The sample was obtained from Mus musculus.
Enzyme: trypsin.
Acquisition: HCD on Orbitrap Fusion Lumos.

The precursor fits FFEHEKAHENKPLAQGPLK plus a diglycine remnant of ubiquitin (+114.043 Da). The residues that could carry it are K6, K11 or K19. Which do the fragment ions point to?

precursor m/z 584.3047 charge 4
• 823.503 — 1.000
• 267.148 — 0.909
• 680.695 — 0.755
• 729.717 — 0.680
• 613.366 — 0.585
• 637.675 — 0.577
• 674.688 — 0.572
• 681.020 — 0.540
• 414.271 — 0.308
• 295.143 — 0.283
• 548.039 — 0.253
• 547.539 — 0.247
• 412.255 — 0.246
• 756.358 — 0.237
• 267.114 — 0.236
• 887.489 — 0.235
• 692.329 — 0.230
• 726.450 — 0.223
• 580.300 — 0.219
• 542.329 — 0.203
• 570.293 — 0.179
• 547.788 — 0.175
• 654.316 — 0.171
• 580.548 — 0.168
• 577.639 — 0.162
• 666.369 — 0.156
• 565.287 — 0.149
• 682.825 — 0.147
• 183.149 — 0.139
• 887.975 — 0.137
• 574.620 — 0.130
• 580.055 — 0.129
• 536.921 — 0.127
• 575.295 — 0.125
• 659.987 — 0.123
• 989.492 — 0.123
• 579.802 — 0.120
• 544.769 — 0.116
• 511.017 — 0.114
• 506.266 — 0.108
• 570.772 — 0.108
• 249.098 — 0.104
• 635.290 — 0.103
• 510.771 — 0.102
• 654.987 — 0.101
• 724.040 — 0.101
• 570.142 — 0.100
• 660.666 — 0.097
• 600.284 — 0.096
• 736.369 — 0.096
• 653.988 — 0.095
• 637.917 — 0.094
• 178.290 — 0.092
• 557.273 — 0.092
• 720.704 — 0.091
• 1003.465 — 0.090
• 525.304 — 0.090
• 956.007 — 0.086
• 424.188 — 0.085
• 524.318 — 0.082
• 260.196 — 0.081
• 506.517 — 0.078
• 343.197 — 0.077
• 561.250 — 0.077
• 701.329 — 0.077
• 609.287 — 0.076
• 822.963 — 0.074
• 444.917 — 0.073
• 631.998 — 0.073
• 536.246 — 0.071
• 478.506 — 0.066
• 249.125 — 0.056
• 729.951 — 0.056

The modification sits at K6, so the peptide is FFEHEK(+114.04)AHENKPLAQGPLK. The observation of b8^2 at 570.772, y12^2 at 666.369 and b7 at 1003.465 is consistent with K6 and inconsistent with K11. Localization to K6 is in line with y4 at 414.271, y6 at 613.366 and y8 at 823.503; localization to K19 is not.

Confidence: 0.85
Competing matches: FFEHEKAHENK(+114.04)PLAQGPLK (confidence 0.10)
Peak labels (first sequence): 260.196 -> y2, 267.148 -> a2, 295.143 -> b2, 412.255 -> y8^2, 414.271 -> y4, 424.188 -> b3, 478.506 -> y16^4, 510.771 -> y17^4, 511.017 -> y17^4 iso1, 525.304 -> y5-NH3, 536.921 -> b12^3, 542.329 -> y5, 547.539 -> y18^4, 547.788 -> y18^4 iso1, 548.039 -> y18^4 iso2, 561.250 -> b4, 570.772 -> b8^2, 574.620 -> b13^3, 579.802 -> precursor-H2O^4, 580.055 -> precursor-NH3^4, 613.366 -> y6, 635.290 -> b9^2, 637.675 -> y16^3, 659.987 -> b16^3, 666.369 -> y12^2, 680.695 -> y17^3, 692.329 -> b17^3, 726.450 -> y7, 729.717 -> y18^3, 756.358 -> b11^2, 822.963 -> y14^2, 823.503 -> y8, 887.489 -> y15^2, 956.007 -> y16^2, 989.492 -> b16^2, 1003.465 -> b7